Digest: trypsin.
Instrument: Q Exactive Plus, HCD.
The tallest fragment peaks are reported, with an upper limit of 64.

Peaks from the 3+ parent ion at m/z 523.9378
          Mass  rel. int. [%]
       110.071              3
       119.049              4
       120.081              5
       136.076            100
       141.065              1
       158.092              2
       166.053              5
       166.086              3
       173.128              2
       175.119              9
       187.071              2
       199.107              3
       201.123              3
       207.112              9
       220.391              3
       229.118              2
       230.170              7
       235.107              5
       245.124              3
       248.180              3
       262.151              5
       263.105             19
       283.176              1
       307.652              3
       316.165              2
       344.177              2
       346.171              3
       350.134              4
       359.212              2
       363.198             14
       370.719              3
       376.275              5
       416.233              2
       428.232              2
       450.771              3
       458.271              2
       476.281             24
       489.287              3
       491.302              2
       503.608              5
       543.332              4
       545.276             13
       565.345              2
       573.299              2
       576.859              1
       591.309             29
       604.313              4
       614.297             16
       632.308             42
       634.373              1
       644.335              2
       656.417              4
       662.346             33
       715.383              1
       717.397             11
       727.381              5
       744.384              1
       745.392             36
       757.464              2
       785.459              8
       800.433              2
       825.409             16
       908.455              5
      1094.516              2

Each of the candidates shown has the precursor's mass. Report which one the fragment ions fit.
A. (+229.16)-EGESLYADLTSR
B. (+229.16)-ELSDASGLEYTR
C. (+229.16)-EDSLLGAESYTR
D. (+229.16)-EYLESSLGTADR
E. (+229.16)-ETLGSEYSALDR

A
b and y ions matched in the spectrum: 14 for A, 4 for B, 2 for C, 2 for D and 3 for E.

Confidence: 0.99
Fragment assignments:
- imm. Y, 136.076
- y1-NH3+, 158.092
- internal SL-CO, 173.128
- y1+, 175.119
- internal GE, 187.071
- internal SL, 201.123
- internal YA-CO, 207.112
- internal DL, 229.118
- cleaved tag, 230.170
- internal YA, 235.107
- y2-NH3+, 245.124
- y2+, 262.151
- y3-NH3+, 346.171
- internal YAD, 350.134
- b1+, 359.212
- y3+, 363.198
- b2+, 416.233
- y4-H2O+, 458.271
- y4+, 476.281
- b3+, 545.276
- y5-H2O+, 573.299
- y5+, 591.309
- a4+, 604.313
- b4-H2O+, 614.297
- b4+, 632.308
- y6-H2O+, 644.335
- y6+, 662.346
- a5+, 717.397
- b5-H2O+, 727.381
- b5+, 745.392
- y7+, 825.409
- b6+, 908.455
- b8+, 1094.516